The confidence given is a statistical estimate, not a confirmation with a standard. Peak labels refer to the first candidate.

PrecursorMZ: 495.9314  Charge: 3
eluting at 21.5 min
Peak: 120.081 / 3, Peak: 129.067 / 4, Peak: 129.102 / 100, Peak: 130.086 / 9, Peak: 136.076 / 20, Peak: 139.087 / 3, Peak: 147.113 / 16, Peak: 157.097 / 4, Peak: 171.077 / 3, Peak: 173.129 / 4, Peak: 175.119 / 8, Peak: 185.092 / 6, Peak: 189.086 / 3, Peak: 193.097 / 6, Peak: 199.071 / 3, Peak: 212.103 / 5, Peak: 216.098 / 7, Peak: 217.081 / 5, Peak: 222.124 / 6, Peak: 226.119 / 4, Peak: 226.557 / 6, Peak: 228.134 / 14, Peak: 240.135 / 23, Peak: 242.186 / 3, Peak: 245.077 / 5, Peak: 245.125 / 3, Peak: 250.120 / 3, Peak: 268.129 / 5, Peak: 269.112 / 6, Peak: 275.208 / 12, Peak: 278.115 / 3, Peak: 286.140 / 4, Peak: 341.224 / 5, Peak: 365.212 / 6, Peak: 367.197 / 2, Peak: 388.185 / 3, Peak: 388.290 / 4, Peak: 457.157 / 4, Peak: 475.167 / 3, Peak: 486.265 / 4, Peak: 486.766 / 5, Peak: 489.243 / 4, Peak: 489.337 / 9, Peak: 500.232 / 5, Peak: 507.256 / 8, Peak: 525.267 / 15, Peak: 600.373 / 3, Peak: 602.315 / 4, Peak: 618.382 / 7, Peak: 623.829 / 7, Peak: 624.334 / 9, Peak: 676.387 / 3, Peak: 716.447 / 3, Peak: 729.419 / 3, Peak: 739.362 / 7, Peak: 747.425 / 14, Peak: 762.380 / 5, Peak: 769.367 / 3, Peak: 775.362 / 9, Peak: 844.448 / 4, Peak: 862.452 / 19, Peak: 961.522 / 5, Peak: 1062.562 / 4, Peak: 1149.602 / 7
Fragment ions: {"147.113": "y1 +K", "275.208": "y2 +K", "388.290": "y3 +I", "489.337": "y4 +T", "618.382": "y5 +E", "747.425": "y6 +E", "862.452": "y7 +D", "961.522": "y8 +V", "1062.562": "y9 +T", "1149.602": "y10 +S", "623.829": "y11++ +P", "240.135": "b2 +[Gln->pyro-Glu]-QK", "525.267": "b5 +PST", "624.334": "b6 +V", "739.362": "b7 +D", "129.102": "y1-H2O", "130.086": "y1-NH3", "600.373": "y5-H2O", "729.419": "y6-H2O", "365.212": "y6-H2O++", "844.448": "y7-H2O", "222.124": "b2-H2O", "507.256": "b5-H2O", "268.129": "internal PST-H2O", "286.140": "internal PST", "475.167": "internal DEET", "500.232": "internal PSTVD"}
Candidate: [Gln->pyro-Glu]-QKPSTVDEETIKK
Probability: 99%
Not ruled out: none
Chemical formula: C64H108N16O24; Calculated mass: 1484.7722 Da; Bond coverage: 11 of 12; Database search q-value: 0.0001; Protein's organism: Fervidobacterium pennivorans; Neutral mass: 1484.772 Da; Residues the ladder does not order: Q1-K2

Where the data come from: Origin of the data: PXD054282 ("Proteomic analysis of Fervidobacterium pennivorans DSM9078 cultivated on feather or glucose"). The biological material was derived from Fervidobacterium pennivorans DSM 9078. The sample: strain: DSM 9078; genome: CP003260. The digesting enzyme was trypsin. What were the spectra measured on? Orbitrap Exploris 480.